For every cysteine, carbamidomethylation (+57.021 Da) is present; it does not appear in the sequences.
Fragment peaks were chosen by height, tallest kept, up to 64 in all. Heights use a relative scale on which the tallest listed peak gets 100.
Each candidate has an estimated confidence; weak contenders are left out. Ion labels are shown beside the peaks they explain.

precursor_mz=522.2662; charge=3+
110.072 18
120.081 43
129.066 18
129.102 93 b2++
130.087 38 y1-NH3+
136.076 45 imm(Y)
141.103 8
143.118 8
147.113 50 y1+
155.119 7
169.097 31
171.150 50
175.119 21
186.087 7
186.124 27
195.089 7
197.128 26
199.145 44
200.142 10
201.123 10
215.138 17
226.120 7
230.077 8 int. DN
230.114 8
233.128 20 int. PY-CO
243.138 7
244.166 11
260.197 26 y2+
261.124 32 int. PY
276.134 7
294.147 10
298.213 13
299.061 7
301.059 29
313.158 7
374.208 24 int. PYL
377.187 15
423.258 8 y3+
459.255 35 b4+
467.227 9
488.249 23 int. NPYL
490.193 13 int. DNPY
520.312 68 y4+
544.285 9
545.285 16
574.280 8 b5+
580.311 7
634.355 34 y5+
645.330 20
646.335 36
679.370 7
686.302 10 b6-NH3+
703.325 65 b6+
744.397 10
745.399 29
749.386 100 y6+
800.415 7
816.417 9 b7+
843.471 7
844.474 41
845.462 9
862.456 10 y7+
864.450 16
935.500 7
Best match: KKSDDELDNPYLK, confident, 99%
Elemental formula: C68H109N17O25 | Mass error: -0.8 ppm | Intensity explained: 51% | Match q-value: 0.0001 | Protein: DUF6699 domain-containing protein (BJF96_g31, A0A2J8EHD7) | Position in protein: 119-131 | Neutral mass: 1563.777 Da

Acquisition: Sample: Verticillium dahliae JR2. Sample conditions: strain: JR2; material: mycelium; medium: potato dextrose medium; time: 72 h growth; extract: GFP-Trap affinity pull-down. Peptides were produced with trypsin as the protease. Recorded on Q Exactive HF. The peak lists were processed by MaxQuant, which moves fragments of known charge to their 1+ m/z.